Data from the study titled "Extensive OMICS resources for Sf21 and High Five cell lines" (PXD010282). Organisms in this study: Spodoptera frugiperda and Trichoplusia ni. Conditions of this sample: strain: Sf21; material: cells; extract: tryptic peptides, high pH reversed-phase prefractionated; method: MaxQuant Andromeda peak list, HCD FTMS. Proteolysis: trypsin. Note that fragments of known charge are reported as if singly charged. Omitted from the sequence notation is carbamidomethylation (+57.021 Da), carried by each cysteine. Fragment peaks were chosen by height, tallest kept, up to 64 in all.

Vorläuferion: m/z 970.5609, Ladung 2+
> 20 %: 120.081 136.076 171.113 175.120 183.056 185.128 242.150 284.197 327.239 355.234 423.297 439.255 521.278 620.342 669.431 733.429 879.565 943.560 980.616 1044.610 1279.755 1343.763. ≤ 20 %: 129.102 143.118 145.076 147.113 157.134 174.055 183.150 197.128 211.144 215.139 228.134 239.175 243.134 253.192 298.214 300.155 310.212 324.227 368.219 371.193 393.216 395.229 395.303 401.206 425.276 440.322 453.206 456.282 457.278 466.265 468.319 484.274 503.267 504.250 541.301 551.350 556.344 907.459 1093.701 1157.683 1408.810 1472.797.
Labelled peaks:
y1 +K	147.113
y3 +M[+15.9949]V	393.216
y4 +Q	521.278
y5 +V	620.342
y6 +L	733.429
y8 +PI	943.560
y9 +T	1044.610
y10 +L	1157.683
y12 +GE	1343.763
y13 +E	1472.797
b2 +GL	171.113
b3 +L	284.197
b4 +A	355.234
b5 +L	468.319
y1-H2O	129.102
y4-CH4SO	457.278
y4-H2O	503.267
y4-NH3	504.250
y5-CH4SO	556.344
y6-CH4SO	669.431
y8-CH4SO	879.565
y9-CH4SO	980.616
y10-CH4SO	1093.701
y12-CH4SO	1279.755
y13-CH4SO	1408.810
a2	143.118
a4	327.239
a5	440.322
int(LLA)	298.214
int(LEG)	300.155
int(PIL)	324.227
int(ALEG)	371.193
int(GELT)	401.206
int(PILV)	423.297
int(LTPI)	425.276
Possible peptides:
1. GLLALEGELTPILVQM[+15.9949]VK: 99%
Chemical formula: C88H154N20O26S | Precursor error: +0.4 ppm | Bond coverage: 13 of 17 | Observed mass: 1939.107 Da | Order not shown by the fragments: G1-L2, G7-E8, P11-I12, M16-V17